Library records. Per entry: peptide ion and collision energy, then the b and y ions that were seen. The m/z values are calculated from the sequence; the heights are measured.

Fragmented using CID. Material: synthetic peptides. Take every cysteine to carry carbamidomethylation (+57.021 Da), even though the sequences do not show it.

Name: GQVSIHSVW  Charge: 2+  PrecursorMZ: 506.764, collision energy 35
186.087 = 18 = b2; 205.097 = 48 = y1; 285.156 = 12 = b3; 304.166 = 1 = y2; 355.185 = 1 = b7²⁺; 372.188 = 2 = b4;
391.198 = 8 = y3; 404.719 = 8 = b8²⁺; 414.224 = 5 = y7²⁺; 478.253 = 2 = y8²⁺; 485.272 = 2 = b5; 528.257 = 7 = y4;
622.331 = 4 = b6; 641.341 = 5 = y5; 709.363 = 3 = b7; 728.373 = 36 = y6; 808.431 = 100 = b8; 827.441 = 29 = y7

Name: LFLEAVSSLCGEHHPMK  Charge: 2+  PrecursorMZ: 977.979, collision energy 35
374.244 = 2 = b3; 375.206 = 22 = y3; 503.286 = 3 = b4; 512.265 = 11 = y4; 574.324 = 7 = b5; 598.271 = 1 = y10²⁺;
641.787 = 4 = y11²⁺; 649.324 = 15 = y5; 673.392 = 12 = b6; 691.321 = 3 = y12²⁺; 726.840 = 13 = y13²⁺; 760.424 = 5 = b7;
778.366 = 4 = y6; 791.361 = 13 = y14²⁺; 835.388 = 24 = y7; 839.406 = 4 = b15²⁺; 847.903 = 24 = y15²⁺; 904.927 = 23 = b16²⁺;
921.437 = 6 = y16²⁺; 960.540 = 10 = b9; 995.419 = 33 = y8; 1108.503 = 21 = y9; 1120.571 = 4 = b10; 1177.592 = 6 = b11;
1195.535 = 37 = y10; 1282.567 = 100 = y11; 1306.635 = 6 = b12; 1381.635 = 27 = y12; 1443.694 = 31 = b13; 1452.672 = 18 = y13;
1580.753 = 72 = b14; 1581.715 = 17 = y14; 1694.799 = 2 = y15; 1808.846 = 2 = b16

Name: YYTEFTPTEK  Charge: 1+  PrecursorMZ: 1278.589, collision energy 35
377.203 = 3 = y3; 428.182 = 2 = b3; 474.256 = 100 = y4; 557.224 = 12 = b4; 575.304 = 32 = y5; 704.293 = 15 = b5;
722.372 = 27 = y6; 805.340 = 9 = b6; 851.415 = 12 = y7; 902.393 = 3 = b7; 952.462 = 32 = y8; 1003.441 = 2 = b8;
1115.526 = 5 = y9; 1132.483 = 11 = b9